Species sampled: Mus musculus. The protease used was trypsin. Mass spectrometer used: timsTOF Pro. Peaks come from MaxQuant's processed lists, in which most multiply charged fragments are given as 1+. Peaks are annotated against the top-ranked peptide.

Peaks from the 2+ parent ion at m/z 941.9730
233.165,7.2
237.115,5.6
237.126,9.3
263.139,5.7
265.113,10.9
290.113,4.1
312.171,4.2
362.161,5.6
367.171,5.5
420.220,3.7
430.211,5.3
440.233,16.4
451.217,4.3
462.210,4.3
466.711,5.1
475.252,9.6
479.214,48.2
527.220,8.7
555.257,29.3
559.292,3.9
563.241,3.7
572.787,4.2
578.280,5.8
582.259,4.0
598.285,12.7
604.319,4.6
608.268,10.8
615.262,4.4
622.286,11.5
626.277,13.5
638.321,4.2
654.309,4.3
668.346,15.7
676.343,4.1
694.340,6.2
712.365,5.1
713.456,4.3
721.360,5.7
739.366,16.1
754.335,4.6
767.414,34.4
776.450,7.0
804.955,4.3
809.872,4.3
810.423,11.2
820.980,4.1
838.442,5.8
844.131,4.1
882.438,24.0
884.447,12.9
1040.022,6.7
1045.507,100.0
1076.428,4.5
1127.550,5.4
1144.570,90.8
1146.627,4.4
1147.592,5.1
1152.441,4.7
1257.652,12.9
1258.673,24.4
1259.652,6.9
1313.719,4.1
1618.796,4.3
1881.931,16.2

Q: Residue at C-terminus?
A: Arginine, R.

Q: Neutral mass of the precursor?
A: A neutral mass of 1881.931 Da follows from (m/z − 1.00728) × 2.

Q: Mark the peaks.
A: 312.171 = y2 +HR, 440.233 = y3 +Q, 555.257 = y4 +D, 668.346 = y5 +L, 767.414 = y6 +V, 882.438 = y7 +D, 1045.507 = y8 +Y, 1144.570 = y9 +V, 572.787 = y9 2+, 1257.652 = y10 +L, 1618.796 = y13 +VDF, 265.113 = b2 +TY, 479.214 = b4 +VD, 626.277 = b5 +F, 739.366 = b6 +L, 838.442 = b7 +V, 1127.550 = y9-NH3, 694.340 = y11-NH3 2+, 608.268 = b5-H2O, 721.360 = b6-H2O, 237.126 = a2, 451.217 = a4, 598.285 = a5, 263.139 = internal-YV, 475.252 = internal-VDFL

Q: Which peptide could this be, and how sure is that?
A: TYVDFLVYDVLDQHR [almost certain, 99%]